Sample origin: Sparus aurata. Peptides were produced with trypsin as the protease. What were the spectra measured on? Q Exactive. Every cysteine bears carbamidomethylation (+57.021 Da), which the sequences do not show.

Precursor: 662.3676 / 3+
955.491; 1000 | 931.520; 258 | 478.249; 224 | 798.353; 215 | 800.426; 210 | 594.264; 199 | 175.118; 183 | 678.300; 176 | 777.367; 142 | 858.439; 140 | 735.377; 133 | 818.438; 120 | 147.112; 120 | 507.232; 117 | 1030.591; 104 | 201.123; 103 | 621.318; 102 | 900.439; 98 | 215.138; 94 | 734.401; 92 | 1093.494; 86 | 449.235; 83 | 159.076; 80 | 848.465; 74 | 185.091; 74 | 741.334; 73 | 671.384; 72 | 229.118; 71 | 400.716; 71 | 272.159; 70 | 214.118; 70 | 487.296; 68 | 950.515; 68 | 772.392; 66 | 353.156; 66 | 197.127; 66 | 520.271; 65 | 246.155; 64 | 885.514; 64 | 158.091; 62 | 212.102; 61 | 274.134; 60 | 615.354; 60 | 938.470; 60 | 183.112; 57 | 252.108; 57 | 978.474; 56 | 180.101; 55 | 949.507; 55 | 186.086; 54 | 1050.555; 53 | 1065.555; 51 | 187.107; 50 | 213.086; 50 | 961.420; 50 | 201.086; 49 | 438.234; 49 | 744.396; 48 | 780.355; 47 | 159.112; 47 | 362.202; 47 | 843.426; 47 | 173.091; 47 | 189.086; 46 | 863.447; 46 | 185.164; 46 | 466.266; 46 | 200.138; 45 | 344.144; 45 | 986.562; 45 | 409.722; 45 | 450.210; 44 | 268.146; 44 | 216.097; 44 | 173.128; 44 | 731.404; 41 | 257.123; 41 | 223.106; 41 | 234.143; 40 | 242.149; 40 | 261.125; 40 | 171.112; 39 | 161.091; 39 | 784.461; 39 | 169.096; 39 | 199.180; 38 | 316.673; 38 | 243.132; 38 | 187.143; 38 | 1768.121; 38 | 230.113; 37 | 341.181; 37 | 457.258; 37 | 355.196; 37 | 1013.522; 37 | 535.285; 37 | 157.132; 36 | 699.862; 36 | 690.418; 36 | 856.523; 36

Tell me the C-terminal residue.
That is arginine (R).

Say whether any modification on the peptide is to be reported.
No.

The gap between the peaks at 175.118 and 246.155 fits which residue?
They sit 71.037 apart, and that matches alanine (A) (residue mass 71.037).

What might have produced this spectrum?
KPDPPPVSLVPNEQQLAR - high

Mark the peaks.
mz,ion
158.091,y1-NH3
175.118,y1
246.155,y2
268.146,b5(2+)
316.673,b6(2+)
341.181,b3
400.716,b8-H2O(2+)
409.722,b8(2+)
438.234,b4
457.258,b9-H2O(2+)
466.266,b9(2+)
478.249,y8(2+)
487.296,y4
535.285,b5
615.354,y5
731.404,b7
744.396,y6
800.426,b8-H2O
818.438,b8
858.439,y7
931.520,b9
938.470,y8-NH3
955.491,y8
1030.591,b10
Likely interfering peptide: HNTPPMVLDDELTASSQK/3 at m/z 661.66, with y1 147.112, b2 252.108, b3 353.156, y3 362.202, y4 449.235, b4 450.210, y5 520.271, y6 621.318, b6 678.300, y7 734.401, b7 777.367, y8 863.447, y9 978.474, y10 1093.494